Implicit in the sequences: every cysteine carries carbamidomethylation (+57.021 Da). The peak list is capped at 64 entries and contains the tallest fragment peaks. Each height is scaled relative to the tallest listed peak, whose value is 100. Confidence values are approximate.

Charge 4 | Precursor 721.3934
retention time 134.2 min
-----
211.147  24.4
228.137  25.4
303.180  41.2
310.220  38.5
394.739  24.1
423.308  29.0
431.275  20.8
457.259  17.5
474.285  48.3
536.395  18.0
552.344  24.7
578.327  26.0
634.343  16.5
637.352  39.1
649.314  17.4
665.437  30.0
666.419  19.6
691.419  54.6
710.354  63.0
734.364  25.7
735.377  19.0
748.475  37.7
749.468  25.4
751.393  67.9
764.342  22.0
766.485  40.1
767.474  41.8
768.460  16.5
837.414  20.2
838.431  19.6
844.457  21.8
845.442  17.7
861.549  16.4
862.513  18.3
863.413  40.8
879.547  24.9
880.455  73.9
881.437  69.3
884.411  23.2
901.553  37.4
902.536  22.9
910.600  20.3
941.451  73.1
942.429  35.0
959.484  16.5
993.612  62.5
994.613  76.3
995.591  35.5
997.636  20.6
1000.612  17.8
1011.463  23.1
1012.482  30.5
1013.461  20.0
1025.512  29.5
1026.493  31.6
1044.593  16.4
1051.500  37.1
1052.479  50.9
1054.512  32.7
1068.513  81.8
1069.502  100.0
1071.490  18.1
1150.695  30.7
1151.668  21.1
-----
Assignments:
- y6+, 710.354
- y8+, 884.411
- y10+, 1054.512
- y14++, 734.364
- b5+, 578.327
- b6+, 691.419
- b7++, 394.739
- b8+, 901.553
- b9+, 1000.612
Peptide candidates:
1) LHDLVLPLVMGVQQGEVLGSSPYTSSR - 90%
Formula: C127H208N34O40S
Precursor mass error: +15.1 ppm
Matched intensity: 14%
Cleavages seen: 9 of 26
From protein: Proline-, glutamic acid- and leucine-rich protein 1 (PELP1, Q8IZL8)
Position in protein: 548-574
Species: Homo sapiens
Neutral mass: 2881.544 Da
Stretches of unproven order: L1-V5, M10-Q13, Q14-V17, L18-G19, P22-R27

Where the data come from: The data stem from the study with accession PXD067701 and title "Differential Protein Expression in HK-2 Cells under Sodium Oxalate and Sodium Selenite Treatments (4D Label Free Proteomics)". The sample was taken from Homo sapiens. Experimental condition: strain: HK-2; material: cells. The proteins were cleaved with trypsin. Fragmentation: HCD; instrument: Q Exactive.